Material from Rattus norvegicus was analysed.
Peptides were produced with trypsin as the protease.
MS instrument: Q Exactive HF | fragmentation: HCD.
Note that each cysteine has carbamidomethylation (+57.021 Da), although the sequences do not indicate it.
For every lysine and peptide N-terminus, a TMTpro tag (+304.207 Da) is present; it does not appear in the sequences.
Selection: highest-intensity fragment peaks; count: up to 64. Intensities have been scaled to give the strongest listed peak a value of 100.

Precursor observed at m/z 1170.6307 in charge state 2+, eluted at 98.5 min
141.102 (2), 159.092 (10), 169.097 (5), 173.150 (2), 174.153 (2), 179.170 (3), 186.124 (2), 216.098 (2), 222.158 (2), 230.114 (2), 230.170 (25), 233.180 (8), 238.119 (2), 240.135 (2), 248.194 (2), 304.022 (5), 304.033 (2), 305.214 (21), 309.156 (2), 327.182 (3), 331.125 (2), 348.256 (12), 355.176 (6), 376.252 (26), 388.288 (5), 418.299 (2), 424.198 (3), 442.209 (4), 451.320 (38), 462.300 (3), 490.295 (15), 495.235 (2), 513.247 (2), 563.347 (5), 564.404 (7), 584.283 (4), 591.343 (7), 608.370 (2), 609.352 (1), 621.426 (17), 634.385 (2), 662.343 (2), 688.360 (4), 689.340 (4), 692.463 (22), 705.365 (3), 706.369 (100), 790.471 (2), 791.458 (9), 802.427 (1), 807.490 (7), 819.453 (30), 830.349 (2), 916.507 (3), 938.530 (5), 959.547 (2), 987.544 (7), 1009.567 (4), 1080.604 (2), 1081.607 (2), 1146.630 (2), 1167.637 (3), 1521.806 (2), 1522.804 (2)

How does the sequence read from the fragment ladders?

Precursor record: m/z 1170.6307 | charge 2+ | neutral mass 2339.247 Da.

Stepping through the y ions from the C-terminus, beginning from water plus a proton (19.018):
y1 451.320: +432.302 = K(+304.21)
y2 564.404: +113.084 = L/I
y3 621.426: +57.022 = G
y4 692.463: +71.037 = A
y5 807.490: +115.027 = D
y6 938.530: +131.040 = M
y7 1009.567: +71.037 = A
y8 1080.604: +71.037 = A
y9 1167.637: +87.033 = S
y ion 1521.806: +354.169 = an unassigned stretch
From: last y ion; to: whole peptide (MH+); difference: 818.45 = an unassigned stretch

b series, reading in from the N-terminus, initial value a proton (1.007):
b1 376.252: +375.245 = A with the terminal +304.21
b2 490.295: +114.043 = N
b3 591.343: +101.048 = T
b4 706.369: +115.026 = D
b5 819.453: +113.084 = L/I
b6 916.507: +97.054 = P
b7 987.544: +71.037 = A

Given the precursor mass, the b ion at 987.544 and the y ion at 1167.637 break bonds that are 186.08 apart: W

Peptide match ANTDLPAWSAAMDAGLK; calc. mass 2339.244 Da. The masses do not tell L from I, so that choice is not read from the ladders.

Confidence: very high, 99%
Fragment annotation: 451.320: y1, 564.404: y2, 621.426: y3, 692.463: y4, 807.490: y5, 938.530: y6, 1009.567: y7, 1080.604: y8, 1167.637: y9, 1521.806: y12, 376.252: b1, 490.295: b2, 591.343: b3, 706.369: b4, 819.453: b5, 916.507: b6, 987.544: b7, 790.471: y5-NH3, 688.360: b4-H2O, 689.340: b4-NH3, 802.427: b5-NH3, 348.256: a1, 462.300: a2, 563.347: a3, 791.458: a5, 959.547: a7, 141.102: internal PA-CO, 169.097: internal PA, 216.098: internal NT, 230.114: internal SAA, 331.125: internal NTD, 355.176: internal PAW, 442.209: internal PAWS, 513.247: internal PAWSA, 584.283: internal PAWSAA, 159.092: immonium W, 305.214: whole tag, 1081.607: y8 iso1, 1522.804: y12 iso1